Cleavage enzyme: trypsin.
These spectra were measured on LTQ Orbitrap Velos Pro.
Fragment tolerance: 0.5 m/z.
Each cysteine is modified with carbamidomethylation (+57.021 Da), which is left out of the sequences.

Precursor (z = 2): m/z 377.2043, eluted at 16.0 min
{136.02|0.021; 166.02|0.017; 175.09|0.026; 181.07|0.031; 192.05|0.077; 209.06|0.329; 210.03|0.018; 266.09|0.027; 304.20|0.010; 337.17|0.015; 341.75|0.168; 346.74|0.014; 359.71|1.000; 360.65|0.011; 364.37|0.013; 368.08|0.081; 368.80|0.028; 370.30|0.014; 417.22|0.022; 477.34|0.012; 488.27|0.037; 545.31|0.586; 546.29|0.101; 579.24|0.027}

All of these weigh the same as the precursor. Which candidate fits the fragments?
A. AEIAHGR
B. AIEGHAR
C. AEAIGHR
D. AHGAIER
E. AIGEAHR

Final answer: D, AHGAIER. Looking at matched b and y ions, we get 4 for A, 3 for B, 4 for C, 10 for D and 3 for E.

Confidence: 90%
Runners-up: AHGALER 5%
Annotated peaks under the best match: 545.31: y5, 209.06: b2, 341.75: y6++, 546.29: y5 isotope, 368.08: p-H2O++, 192.05: b2-NH3, 488.27: y4, 181.07: a2, 266.09: b3, 579.24: b6, 175.09: y1, 417.22: y3, 337.17: b4